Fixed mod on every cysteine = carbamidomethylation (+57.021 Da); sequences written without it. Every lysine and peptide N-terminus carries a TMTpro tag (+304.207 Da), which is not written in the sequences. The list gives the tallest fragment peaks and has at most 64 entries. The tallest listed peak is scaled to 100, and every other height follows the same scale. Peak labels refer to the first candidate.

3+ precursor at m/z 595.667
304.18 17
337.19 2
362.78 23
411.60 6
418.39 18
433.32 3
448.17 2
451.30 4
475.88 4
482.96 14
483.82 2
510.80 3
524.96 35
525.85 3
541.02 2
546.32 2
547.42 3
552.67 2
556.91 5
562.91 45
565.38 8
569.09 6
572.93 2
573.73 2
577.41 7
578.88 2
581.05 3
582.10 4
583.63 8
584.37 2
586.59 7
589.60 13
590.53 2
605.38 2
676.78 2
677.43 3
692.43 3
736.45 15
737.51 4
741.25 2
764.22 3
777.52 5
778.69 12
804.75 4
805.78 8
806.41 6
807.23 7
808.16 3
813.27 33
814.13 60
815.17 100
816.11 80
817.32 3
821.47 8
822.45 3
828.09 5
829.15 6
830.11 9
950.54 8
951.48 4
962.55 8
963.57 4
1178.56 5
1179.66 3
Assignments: y2++ (304.18), y3 (736.45), y4++ (418.39), y5++ (482.96), y6++ (547.42), b1 (433.32), b3 (692.43), b4 (821.47), b5 (950.54), b5++ (475.88), b6++ (524.96), b7 (1178.56), a2 (565.38), y3 13C (737.51), b4 13C (822.45), b5 13C (951.48), b7 13C (1179.66)
Best candidate: QCVEEVEKR - 90%
Modifications: only the fixed ones; Matched intensity: 23%; Cleavages seen: 6 of 8; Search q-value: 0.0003; Organism: Homo sapiens; Observed mass: 1783.979 Da; Order not fixed by the main ion series: C2-V3, K8-R9

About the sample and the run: The specimen is from Homo sapiens. Proximity labeling screen to identify signaling partners of the G protein alpha subunit Galphaq in HEK293A cells using TurboID fused to wild-type or constitutively active (Q209L) Galphaq, with a plasma membrane-targeted TurboID-CaaX as a non-specific control, each in triplicate. Biotinylated proteins were captured by streptavidin and quantified by TMT10plex multiplexed LC-MS/MS. Recorded for this sample: strain: HEK293A; material: cells; extract: streptavidin pulldown of biotinylated proteins; multiplexed conditions: Galphaq(Q209L)-TurboID, Galphaq(wild type)-TurboID, TurboID-CaaX control. Peptides were generated by digestion with trypsin. Mass spectrometer: Orbitrap Fusion. Fragmentation method: CID. Fragments were measured at unit resolution, so match them within 0.5 m/z.